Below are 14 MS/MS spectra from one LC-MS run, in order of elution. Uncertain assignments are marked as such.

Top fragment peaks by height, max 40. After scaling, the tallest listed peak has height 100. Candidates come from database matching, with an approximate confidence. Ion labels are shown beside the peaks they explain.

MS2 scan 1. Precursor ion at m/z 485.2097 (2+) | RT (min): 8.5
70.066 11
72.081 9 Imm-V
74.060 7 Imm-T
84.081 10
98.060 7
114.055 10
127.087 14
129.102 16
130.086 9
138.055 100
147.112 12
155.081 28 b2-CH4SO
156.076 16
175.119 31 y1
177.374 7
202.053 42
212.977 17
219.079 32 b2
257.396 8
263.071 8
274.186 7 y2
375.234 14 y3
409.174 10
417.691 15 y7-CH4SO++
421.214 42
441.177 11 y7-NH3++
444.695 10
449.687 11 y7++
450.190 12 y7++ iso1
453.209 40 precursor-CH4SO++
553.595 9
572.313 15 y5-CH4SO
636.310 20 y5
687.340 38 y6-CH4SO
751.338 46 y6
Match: AM[+15.9949]DNM[+15.9949]TVR
Confidence: 99%
Also possible: none close
Precursor error: -0.7 ppm | Explained intensity: 49% | Cleavages seen: 6 of 7 | Source protein: Adrenodoxin, mitochondrial (FDX1, P00257) | Neutral mass: 968.405 Da | Stretches of unproven order: N4-M5

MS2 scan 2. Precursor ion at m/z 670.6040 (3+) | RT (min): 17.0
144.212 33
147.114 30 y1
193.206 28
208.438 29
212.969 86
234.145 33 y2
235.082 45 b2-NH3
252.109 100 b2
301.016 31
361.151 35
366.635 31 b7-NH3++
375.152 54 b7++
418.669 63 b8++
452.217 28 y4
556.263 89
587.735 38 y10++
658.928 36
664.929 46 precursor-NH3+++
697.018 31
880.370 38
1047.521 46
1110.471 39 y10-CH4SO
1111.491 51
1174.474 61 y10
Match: NHGESSHSPDMSYEAM[+15.9949]SK
Confidence: 80%
Also possible: NHGESSHSPDM[+15.9949]SYEAMSK - 5%
The peaks do not settle the modification site.
Source protein: sn-1-specific diacylglycerol lipase ABHD11 (ABHD11, Q3SZ73) | Neutral mass: 2008.790 Da

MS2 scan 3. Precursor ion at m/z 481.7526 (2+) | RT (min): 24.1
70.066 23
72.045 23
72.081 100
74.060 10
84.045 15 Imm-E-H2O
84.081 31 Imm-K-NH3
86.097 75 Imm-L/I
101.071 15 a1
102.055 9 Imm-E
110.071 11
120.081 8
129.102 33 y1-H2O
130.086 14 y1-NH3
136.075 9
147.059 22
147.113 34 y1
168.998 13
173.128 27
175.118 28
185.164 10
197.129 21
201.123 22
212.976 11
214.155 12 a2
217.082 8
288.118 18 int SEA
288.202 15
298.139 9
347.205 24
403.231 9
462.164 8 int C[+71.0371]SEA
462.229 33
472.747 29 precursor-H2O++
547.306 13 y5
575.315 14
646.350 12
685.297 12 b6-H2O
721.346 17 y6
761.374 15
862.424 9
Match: QLC[+71.0371]SEALK
Confidence: 90%
Also possible: none close
Precursor error: +0.4 ppm | Explained intensity: 41% | Cleavages seen: 3 of 7 | Source protein: Mitochondrial enolase superfamily member 1 (ENOSF1, Q2KIA9) | Neutral mass: 961.491 Da | Stretches of unproven order: Q1-L2, S4-L7

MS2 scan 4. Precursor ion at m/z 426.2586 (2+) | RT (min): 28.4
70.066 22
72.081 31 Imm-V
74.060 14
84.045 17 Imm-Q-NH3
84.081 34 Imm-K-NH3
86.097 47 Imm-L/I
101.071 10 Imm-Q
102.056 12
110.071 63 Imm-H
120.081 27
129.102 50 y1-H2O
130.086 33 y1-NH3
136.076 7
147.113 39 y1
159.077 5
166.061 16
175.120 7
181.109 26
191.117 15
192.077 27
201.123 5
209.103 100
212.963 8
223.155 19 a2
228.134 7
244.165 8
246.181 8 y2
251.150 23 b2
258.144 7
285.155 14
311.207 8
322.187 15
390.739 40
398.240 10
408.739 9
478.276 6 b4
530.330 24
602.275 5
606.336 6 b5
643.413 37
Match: IHQVQVK
Confidence: 90%
Also possible: none close
Precursor error: +0.2 ppm | Explained intensity: 45% | Cleavages seen: 4 of 6 | Source protein: WW domain binding protein 4 (WBP4, A0AAA9S7L0) | Neutral mass: 850.503 Da | Stretches of unproven order: I1-H2, Q3-V4

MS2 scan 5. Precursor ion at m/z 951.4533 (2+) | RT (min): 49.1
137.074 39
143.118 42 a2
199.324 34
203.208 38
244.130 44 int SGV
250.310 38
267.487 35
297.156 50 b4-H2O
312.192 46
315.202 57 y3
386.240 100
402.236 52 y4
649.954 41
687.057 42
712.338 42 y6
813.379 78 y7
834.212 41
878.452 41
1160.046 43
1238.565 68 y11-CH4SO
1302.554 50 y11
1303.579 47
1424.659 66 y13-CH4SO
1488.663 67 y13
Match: GISGVSVDM[+15.9949]NITYM[+15.9949]SPAK
Confidence: 90%
Also possible: none close
Precursor error: +0.5 ppm | Explained intensity: 51% | Cleavages seen: 6 of 17 | Source protein: Acyl-coenzyme A thioesterase 13 (ACOT13, F6QGE6) | Neutral mass: 1900.892 Da | Stretches of unproven order: G1-V5, S6-V7, D8-I11, Y13-M14, P16-K18

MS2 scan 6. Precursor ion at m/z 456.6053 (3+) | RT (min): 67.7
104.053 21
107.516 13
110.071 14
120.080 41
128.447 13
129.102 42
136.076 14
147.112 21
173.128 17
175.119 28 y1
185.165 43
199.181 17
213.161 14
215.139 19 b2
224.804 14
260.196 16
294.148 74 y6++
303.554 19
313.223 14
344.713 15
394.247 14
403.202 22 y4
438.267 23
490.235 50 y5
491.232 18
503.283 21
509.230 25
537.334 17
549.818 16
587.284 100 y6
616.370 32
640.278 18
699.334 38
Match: ITIIGAVLPSGGNR
Confidence: 90%
Also possible: none close
Precursor error: +0.6 ppm | Explained intensity: 34% | Cleavages seen: 5 of 13 | Source protein: Galectin-9 (LGALS9, Q3MHZ8) | Neutral mass: 1366.794 Da | Stretches of unproven order: I1-T2, I3-L8, G11-N13

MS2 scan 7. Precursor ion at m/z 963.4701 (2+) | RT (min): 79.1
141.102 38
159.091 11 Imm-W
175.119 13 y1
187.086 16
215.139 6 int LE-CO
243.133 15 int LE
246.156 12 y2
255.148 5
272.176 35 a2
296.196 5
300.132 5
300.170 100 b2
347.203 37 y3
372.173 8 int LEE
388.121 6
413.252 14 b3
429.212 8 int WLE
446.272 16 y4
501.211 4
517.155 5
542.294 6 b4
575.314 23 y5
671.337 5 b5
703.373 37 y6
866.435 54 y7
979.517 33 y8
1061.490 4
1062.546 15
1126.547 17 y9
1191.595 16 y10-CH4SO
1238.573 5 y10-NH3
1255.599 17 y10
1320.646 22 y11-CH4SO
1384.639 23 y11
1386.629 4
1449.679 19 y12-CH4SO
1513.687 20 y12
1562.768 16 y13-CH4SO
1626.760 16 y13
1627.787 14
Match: LWLEEEM[+15.9949]LYQEVTAR
Confidence: 99%
Also possible: none close
Precursor error: +0.8 ppm | Explained intensity: 83% | Cleavages seen: 13 of 14 | Source protein: Retinol-binding protein 5 (RBP5, P82708) | Neutral mass: 1924.926 Da | Stretches of unproven order: L1-W2

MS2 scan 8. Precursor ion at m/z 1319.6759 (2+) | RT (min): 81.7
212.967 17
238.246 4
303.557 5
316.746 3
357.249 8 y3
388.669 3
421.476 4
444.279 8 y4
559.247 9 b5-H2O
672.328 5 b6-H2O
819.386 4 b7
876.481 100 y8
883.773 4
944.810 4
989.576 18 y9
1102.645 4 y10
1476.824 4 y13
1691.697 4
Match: ESVNFLESQQNM[+15.9949]LLIPTSFSPLK
Confidence: 90%
Also possible: none close
Precursor error: +0.5 ppm | Explained intensity: 76% | Cleavages seen: 7 of 22 | Source protein: Nipsnap homolog 3A (NIPSNAP3A, G3X6L8) | Neutral mass: 2637.337 Da | Stretches of unproven order: E1-E7, S8-Q10, N11-L13, P16-F19, P21-K23

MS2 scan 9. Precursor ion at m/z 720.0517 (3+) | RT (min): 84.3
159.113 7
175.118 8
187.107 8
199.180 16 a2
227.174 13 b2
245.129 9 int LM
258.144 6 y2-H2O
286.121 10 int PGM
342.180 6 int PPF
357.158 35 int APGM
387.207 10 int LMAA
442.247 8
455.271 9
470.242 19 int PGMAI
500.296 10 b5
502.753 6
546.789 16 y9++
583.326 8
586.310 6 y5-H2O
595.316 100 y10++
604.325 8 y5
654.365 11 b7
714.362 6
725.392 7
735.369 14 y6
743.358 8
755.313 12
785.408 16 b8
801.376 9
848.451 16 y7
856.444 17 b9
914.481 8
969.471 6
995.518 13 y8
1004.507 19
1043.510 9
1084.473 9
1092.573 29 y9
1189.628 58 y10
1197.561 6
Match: ILMAAPGMAIPPFIMNTLEK
Confidence: 99%
Also possible: none close
Precursor error: -3.1 ppm | Explained intensity: 74% | Cleavages seen: 11 of 19 | Source protein: Sideroflexin-1 (SFXN1, Q5E9M8) | Neutral mass: 2157.133 Da | Stretches of unproven order: M3-A5, P6-G7, N16-K20

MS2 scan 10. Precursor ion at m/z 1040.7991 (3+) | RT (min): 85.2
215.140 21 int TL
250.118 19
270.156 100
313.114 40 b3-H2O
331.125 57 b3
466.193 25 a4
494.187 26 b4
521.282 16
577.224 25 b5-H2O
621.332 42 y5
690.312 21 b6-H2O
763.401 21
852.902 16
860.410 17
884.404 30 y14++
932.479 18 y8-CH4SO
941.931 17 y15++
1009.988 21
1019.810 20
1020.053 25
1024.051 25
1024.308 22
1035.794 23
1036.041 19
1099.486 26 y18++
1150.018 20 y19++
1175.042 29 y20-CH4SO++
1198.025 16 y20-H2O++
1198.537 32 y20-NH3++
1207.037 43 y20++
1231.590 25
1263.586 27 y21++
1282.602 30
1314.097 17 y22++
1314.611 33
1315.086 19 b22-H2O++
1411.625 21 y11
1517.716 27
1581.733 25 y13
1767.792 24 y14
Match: DTNYTLNTDSLDWGLYDHLM[+15.9949]DFLADR
Confidence: 90%
Also possible: none close
Precursor error: -2.0 ppm | Explained intensity: 58% | Cleavages seen: 11 of 25 | Source protein: Complement component 1 Q subcomponent-binding protein, mitochondrial (C1QBP, Q3T0B6) | Neutral mass: 3119.375 Da | Stretches of unproven order: D1-N3, D9-L11, G14-L15, Y16-D21, F22-R26

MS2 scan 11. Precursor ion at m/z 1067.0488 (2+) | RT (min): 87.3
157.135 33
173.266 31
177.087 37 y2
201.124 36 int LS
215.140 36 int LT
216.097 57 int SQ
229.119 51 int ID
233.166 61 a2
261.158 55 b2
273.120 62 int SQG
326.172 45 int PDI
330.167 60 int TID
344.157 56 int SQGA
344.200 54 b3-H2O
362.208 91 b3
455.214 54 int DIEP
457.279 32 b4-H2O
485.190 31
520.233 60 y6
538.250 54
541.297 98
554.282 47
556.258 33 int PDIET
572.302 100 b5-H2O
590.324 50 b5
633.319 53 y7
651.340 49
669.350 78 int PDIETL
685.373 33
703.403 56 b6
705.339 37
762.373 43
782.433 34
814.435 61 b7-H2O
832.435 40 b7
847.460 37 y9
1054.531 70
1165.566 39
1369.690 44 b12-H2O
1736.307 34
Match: FLTIDIEPDIETLLSQGASA
Confidence: 90%
Also possible: none close
Precursor error: -2.7 ppm | Explained intensity: 69% | Cleavages seen: 9 of 19 | Source protein: Glutathione peroxidase 1 (GPX1, P00435) | Neutral mass: 2132.083 Da | Stretches of unproven order: F1-L2, I4-D5, P8-E11, T12-L13, S15-A18, S19-A20

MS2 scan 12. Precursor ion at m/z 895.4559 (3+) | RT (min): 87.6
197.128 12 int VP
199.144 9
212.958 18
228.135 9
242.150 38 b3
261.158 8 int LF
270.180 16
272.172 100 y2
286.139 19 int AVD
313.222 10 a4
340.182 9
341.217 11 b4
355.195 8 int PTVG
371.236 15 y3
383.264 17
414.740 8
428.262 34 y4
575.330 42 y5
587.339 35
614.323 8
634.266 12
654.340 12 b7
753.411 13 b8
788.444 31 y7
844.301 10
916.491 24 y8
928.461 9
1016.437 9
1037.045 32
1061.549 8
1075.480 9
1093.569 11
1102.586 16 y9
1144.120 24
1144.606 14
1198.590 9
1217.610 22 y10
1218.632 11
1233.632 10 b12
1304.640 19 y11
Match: GIAVDPTVGYLFFSDWQNVFGVPR
Confidence: 99%
Also possible: none close
Precursor error: +0.9 ppm | Explained intensity: 61% | Cleavages seen: 14 of 23 | Source protein: Low-density lipoprotein receptor-related protein 2 (LRP2, F1N6H1) | Neutral mass: 2683.346 Da | Stretches of unproven order: G1-A3, D5-T7, G9-F12, N18-V19, P23-R24

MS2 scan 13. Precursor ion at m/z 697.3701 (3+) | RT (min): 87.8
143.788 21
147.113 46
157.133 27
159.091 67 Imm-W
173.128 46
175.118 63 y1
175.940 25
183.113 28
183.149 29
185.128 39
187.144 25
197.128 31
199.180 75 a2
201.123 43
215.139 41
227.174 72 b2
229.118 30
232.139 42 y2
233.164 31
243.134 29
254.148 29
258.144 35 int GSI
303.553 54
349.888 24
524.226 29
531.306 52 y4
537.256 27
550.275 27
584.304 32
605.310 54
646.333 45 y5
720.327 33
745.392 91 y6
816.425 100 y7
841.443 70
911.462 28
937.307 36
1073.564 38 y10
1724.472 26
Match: LILDSGVSMTGSIAVDWIGR
Confidence: 90%
Also possible: none close
Precursor error: +0.3 ppm | Explained intensity: 41% | Cleavages seen: 8 of 19 | Source protein: Low-density lipoprotein receptor-related protein 2 (LRP2, F1N6H1) | Neutral mass: 2089.088 Da | Stretches of unproven order: L3-T10, G11-I13, W17-I18

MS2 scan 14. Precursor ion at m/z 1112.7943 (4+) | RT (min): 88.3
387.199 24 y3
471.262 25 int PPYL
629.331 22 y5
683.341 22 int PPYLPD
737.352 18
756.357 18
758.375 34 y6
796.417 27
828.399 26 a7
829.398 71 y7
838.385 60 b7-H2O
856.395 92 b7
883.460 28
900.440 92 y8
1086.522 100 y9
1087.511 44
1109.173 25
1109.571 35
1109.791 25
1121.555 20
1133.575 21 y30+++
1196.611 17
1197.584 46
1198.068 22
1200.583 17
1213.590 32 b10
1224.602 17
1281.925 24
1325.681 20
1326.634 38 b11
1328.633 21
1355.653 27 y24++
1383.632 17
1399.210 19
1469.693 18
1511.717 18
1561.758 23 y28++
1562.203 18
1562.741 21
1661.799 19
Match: WLDTPGWPPYLPDLSPGDSLM[+15.9949]RPAEELAQLWAAEELDPR
Confidence: 90%
Also possible: none close
Precursor error: +0.2 ppm | Explained intensity: 56% | Cleavages seen: 11 of 38 | Neutral mass: 4447.148 Da | Stretches of unproven order: W1-W7, P12-S15, P16-L30, E35-L36, D37-R39

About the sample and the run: This sample is of Bos taurus origin. Conditions of this sample: strain: German Holstein; material: kidney cortex and medulla; medium: total mixed ration, 15% crude protein. Enzyme: trypsin. These spectra were measured on Q Exactive HF.